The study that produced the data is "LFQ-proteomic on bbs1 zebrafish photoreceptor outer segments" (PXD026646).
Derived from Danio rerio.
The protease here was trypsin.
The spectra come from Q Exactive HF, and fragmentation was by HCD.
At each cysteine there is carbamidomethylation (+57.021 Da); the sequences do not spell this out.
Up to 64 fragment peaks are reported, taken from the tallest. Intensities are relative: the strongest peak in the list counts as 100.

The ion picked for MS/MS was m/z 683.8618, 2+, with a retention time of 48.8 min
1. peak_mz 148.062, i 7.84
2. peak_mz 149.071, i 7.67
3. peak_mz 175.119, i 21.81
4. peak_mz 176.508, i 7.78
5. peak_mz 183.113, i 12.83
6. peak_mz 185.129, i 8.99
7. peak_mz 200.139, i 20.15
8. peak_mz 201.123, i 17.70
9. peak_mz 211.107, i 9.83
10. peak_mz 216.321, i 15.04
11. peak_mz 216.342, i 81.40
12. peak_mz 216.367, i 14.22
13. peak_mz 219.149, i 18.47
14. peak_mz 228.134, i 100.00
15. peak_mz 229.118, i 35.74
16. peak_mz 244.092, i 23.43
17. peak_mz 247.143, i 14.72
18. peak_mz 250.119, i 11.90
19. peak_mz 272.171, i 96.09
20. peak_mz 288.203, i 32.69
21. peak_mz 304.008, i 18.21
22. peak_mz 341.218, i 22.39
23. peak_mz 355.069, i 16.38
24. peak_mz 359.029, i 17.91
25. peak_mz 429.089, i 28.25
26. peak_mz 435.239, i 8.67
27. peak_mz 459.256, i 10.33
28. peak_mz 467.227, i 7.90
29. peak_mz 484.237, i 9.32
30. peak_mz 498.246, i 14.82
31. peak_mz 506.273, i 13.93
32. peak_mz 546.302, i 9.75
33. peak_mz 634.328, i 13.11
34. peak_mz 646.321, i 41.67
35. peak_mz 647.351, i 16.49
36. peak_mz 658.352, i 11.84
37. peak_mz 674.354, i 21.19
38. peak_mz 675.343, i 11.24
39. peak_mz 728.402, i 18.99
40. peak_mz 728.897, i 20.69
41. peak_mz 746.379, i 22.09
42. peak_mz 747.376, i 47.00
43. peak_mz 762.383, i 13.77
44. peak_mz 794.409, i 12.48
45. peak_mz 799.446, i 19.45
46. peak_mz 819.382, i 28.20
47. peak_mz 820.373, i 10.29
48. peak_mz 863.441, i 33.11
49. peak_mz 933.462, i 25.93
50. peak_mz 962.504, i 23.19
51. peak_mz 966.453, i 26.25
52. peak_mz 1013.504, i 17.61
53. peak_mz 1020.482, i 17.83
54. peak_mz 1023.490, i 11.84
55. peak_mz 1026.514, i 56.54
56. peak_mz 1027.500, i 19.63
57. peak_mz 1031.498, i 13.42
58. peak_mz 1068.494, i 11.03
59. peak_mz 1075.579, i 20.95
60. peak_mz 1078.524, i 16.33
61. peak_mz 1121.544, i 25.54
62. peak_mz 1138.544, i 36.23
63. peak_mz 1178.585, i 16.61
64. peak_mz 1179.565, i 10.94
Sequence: INIYTQQAIM[Oxidation]R (99%)
Molecular formula: C59H99N17O18S | Backbone bonds with an ion: 7 of 10 | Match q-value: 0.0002 | Protein: Regulator of G-protein signaling 9a isoform X1 (rgs9a, A0AC58IZN6) | Location: 228-238 | Precursor neutral mass: 1365.709 Da
Marked peaks:
175.119	y1
200.139	a2
211.107	b2-NH3
228.134	b2
341.218	b3
435.239	y3
506.273	y4
634.328	y5
675.343	precursor-NH3++
799.446	y7-CH4SO
863.441	y7
962.504	y8-CH4SO
1026.514	y8